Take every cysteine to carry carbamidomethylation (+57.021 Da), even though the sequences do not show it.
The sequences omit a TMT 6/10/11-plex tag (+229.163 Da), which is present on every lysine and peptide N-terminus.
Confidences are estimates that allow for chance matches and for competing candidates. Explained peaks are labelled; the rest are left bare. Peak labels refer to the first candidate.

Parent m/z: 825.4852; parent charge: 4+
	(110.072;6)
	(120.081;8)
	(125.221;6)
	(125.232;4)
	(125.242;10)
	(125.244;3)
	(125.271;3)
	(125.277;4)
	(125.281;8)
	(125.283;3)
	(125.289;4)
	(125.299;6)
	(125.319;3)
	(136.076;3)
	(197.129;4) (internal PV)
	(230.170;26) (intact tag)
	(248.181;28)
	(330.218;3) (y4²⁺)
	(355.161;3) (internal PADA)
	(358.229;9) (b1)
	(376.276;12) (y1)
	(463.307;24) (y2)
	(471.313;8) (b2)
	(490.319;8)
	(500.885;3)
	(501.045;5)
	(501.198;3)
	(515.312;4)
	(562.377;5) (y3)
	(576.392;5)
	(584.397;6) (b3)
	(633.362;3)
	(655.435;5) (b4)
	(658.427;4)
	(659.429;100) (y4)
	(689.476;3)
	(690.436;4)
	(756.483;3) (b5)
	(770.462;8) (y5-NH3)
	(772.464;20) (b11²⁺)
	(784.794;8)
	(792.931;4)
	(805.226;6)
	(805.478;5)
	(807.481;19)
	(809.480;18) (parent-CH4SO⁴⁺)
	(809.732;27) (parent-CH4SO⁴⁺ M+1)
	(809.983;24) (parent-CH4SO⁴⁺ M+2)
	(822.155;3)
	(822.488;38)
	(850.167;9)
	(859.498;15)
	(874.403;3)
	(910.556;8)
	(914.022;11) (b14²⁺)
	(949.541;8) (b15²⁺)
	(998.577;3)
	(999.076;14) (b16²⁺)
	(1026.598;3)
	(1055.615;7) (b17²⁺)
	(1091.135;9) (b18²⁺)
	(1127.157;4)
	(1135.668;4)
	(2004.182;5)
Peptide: QLLATASGSQKPADAVLAAM(+15.99)LQPVSK
Estimated probability: 0.90
Lower-ranked matches: n/a
Modified residues: oxidation on M20
Formula: C137[13C]12H255N34[15N]3O43S
Mass error: +5.4 ppm
Matched intensity: 56%
Bond coverage: 15 of 25
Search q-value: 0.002
Source protein: Adenylyl cyclase-associated protein (cap1, A0A8C4ZMR7)
Position in protein: 82-107
Protein's organism: Gadus morhua
Measured neutral mass: 3297.912 Da
Residues whose order the peaks leave open: A6-K11, P12-D14, A19-Q22

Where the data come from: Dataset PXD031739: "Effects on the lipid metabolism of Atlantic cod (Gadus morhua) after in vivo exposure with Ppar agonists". This sample is of Gadus morhua origin. Recorded for this sample: material: liver. The digestion used trypsin. Spectra were acquired by HCD fragmentation; the instrument was Q Exactive.